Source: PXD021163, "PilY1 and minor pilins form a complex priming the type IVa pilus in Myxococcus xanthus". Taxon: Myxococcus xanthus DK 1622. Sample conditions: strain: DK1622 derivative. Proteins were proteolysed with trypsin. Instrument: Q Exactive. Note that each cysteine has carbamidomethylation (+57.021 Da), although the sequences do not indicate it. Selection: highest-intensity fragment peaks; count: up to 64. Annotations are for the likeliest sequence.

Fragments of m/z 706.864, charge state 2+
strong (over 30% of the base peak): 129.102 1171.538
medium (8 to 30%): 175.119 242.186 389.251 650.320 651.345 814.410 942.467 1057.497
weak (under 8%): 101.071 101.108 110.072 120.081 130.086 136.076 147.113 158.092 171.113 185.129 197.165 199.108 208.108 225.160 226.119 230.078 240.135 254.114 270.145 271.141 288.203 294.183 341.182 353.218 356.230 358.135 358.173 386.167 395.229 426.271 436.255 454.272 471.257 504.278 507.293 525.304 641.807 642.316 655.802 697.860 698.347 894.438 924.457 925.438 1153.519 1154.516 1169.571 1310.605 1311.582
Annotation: y1 +R = 175.12, y2 +L = 288.20, y3 +T = 389.25, y4 +D = 504.28, y5 +F = 651.35, y6 +Y = 814.41, y7 +Q = 942.47, y8 +D = 1057.50, y9 +N = 1171.54, y10^2+ +K = 650.32, b2 +LK = 242.19, b3 +N = 356.23, b4 +D = 471.26, y1-NH3 = 158.09, y7-H2O = 924.46, y7-NH3 = 925.44, y9-H2O = 1153.52, y9-NH3 = 1154.52, y10-NH3^2+ = 641.81, b2-NH3 = 225.16, p-H2O^2+ = 697.86, p-NH3^2+ = 698.35, int(ND) = 230.08, int(NDQ) = 358.14, int(KND) = 358.17, Imm-Q = 101.07, Imm-K = 101.11, Imm-F = 120.08, Imm-Y = 136.08
Shortlist:
- LKNDQYFDTLR, probability 99%
Molecular formula: C63H97N17O20
Calculated mass: 1411.7096 Da
Share of listed intensity explained: 55%
Backbone bonds with an ion: 10 of 10
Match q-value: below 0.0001
Species: Myxococcus xanthus
Residues whose order the peaks leave open: none